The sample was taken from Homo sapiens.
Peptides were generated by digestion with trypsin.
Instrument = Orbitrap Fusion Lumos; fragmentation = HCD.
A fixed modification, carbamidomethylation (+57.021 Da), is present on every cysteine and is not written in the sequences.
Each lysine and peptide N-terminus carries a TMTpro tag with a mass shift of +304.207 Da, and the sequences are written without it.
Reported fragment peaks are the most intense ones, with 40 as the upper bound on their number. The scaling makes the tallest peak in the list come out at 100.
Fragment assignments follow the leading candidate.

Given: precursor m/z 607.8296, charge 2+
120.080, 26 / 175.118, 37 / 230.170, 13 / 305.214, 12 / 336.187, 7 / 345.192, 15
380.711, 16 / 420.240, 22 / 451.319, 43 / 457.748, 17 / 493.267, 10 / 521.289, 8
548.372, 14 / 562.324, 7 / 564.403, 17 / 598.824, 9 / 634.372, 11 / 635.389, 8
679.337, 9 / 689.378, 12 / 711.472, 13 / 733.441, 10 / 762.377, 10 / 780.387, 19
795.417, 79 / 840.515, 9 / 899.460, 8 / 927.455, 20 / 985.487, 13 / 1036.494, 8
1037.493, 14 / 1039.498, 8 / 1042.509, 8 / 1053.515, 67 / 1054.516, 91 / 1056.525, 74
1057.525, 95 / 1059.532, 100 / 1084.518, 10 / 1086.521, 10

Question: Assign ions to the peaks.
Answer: 120.080 immonium F | 175.118 y1 | 305.214 cleaved tag | 420.240 b1 | 598.824 precursor-H2O^2 | 679.337 b3 | 762.377 b4-H2O | 780.387 b4 | 795.417 y6 | 899.460 a5 | 927.455 b5

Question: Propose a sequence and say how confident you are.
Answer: DVCTFLR (confident, 98%)

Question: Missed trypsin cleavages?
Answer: None were missed.

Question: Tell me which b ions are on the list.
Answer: b1, b3, b4 and b5.

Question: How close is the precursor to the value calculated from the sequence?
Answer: Against the calculated m/z of 607.8298, the error is -0.3 ppm.